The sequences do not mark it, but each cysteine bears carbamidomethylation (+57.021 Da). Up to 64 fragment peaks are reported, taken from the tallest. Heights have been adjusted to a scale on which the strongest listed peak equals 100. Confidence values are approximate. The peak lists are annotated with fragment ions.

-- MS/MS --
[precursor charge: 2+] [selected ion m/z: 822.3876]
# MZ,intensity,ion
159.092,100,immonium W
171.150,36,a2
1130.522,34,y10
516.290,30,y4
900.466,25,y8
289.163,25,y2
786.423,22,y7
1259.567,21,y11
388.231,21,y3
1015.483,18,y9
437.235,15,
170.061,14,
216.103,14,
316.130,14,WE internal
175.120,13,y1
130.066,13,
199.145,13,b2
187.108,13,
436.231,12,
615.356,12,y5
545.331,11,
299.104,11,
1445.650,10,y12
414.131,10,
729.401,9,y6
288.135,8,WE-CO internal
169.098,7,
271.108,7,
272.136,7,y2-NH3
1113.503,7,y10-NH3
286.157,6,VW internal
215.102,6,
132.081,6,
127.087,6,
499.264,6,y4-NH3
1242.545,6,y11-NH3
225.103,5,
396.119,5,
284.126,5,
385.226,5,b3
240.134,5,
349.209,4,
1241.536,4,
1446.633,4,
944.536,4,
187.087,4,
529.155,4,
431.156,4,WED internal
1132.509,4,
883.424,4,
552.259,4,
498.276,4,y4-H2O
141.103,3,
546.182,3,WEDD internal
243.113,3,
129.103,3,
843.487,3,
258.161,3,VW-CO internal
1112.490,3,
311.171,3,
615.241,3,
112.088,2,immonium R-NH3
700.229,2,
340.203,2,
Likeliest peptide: VVWEDDNGNVQVNR [99%]
Matched intensity: 67%
Protein match: NADP-specific glutamate dehydrogenase (gdh, P00369)
Taxon: Neurospora crassa
Residues whose order the peaks leave open: none

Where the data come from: Species of origin: Neurospora crassa. Recorded for this sample: strain: FGSC 2489; genotype: wild type; medium: Vogel's salts, pre-grown on 2% sucrose; treatment: D-xylose; dose: 2 mM; time: 2 minute. The proteins had been digested by trypsin. What were the spectra measured on? Q Exactive.